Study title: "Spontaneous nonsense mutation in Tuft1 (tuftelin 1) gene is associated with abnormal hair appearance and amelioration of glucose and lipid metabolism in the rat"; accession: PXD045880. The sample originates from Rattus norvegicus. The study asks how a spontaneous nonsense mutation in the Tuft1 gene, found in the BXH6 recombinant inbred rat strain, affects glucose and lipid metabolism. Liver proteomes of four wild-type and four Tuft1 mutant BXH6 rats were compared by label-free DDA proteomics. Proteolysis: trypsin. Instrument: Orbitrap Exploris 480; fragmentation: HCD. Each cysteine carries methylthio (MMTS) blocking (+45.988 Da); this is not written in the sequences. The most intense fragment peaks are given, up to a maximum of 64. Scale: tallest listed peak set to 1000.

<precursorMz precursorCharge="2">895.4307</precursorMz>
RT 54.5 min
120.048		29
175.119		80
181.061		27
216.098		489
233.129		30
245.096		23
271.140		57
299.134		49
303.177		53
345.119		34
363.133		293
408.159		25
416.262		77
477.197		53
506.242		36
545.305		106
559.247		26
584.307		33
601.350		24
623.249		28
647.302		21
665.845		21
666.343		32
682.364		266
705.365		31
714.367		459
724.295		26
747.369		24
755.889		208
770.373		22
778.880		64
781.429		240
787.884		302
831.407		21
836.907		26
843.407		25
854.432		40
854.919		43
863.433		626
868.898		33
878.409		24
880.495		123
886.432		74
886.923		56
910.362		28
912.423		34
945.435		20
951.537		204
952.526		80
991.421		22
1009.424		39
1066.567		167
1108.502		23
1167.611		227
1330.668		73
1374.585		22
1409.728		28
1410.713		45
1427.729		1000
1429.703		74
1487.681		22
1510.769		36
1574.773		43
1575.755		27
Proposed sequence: SQM[Oxidation]PYTDAVVHEIQR
Assignment confidence: high
Other possibilities: none
Molecular formula: C76H120N22O26S; Monoisotopic mass: 1788.8465 Da; Precursor error: +0.2 ppm; Backbone bonds with an ion: 13 of 14; Taxon: Rattus norvegicus; Neutral mass: 1788.847 Da
Interpreted peaks:
120.048		29 unknown
175.119		80 y1
181.061		27 unknown
216.098		489 b2
233.129		30 unknown
245.096		23 internal-M[Oxidation]P
271.140		57 unknown
299.134		49 b3-CH4SO
303.177		53 y2
345.119		34 b3-H2O
363.133		293 b3
408.159		25 internal-M[Oxidation]PY
416.262		77 y3
477.197		53 internal-PYTD
506.242		36 unknown
545.305		106 y4
559.247		26 b5-CH4SO
584.307		33 y10²⁺
601.350		24 unknown
623.249		28 b5
647.302		21 internal-PYTDAV
665.845		21 y11²⁺
666.343		32 y11²⁺ iso1
682.364		266 y5
705.365		31 y12-H2O²⁺
714.367		459 y12²⁺
724.295		26 b6
747.369		24 unknown
755.889		208 y13-CH4SO²⁺
770.373		22 unknown
778.880		64 y13-H2O²⁺
781.429		240 y6
787.884		302 y13²⁺
831.407		21 unknown
836.907		26 unknown
843.407		25 y14-NH3²⁺
854.432		40 unknown
854.919		43 unknown
863.433		626 precursor-CH4SO²⁺
868.898		33 unknown
878.409		24 unknown
880.495		123 y7
886.432		74 precursor-H2O²⁺
886.923		56 precursor-NH3²⁺
910.362		28 b8
912.423		34 unknown
945.435		20 b9-CH4SO
951.537		204 y8
952.526		80 unknown
991.421		22 b9-H2O
1009.424		39 b9
1066.567		167 y9
1108.502		23 b10
1167.611		227 y10
1330.668		73 y11
1374.585		22 b12
1409.728		28 y12-H2O
1410.713		45 y12-NH3
1427.729		1000 y12
1429.703		74 unknown
1487.681		22 b13
1510.769		36 y13-CH4SO
1574.773		43 y13
1575.755		27 unknown